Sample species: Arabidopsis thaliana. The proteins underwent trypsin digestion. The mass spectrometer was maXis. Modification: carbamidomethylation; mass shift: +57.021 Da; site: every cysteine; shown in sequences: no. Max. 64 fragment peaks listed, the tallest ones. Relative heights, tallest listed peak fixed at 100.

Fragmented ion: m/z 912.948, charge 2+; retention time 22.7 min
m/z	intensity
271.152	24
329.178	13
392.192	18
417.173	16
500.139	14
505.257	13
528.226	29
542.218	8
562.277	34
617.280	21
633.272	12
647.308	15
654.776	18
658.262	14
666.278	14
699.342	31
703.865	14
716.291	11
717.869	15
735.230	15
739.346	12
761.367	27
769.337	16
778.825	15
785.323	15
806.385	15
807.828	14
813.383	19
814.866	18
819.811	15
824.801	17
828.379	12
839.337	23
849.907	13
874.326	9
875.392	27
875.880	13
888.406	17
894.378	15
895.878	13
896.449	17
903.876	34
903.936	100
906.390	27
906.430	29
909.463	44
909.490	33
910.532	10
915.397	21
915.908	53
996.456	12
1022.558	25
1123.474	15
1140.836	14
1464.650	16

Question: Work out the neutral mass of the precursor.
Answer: Result 1823.881 Da; calc: (m/z − 1.00728) × 2.

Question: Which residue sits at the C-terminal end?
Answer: That is lysine (K).

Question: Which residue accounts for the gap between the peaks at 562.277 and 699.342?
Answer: Observed 137.065, residue mass 137.059, matched to histidine (H).

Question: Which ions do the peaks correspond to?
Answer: parent-18^2 = 903.936, y(6) = 562.277, y(9) = 909.490, y(7) = 699.342, b(4) = 528.226, y(10) = 1022.558, y(14)^2 = 717.869, b(7)-18 = 785.323, y(5) = 505.257, b(9)-17 = 996.456, b(6) = 716.291

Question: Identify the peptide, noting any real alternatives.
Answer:
1. FNEHTSSLPIHGEASAK: near certain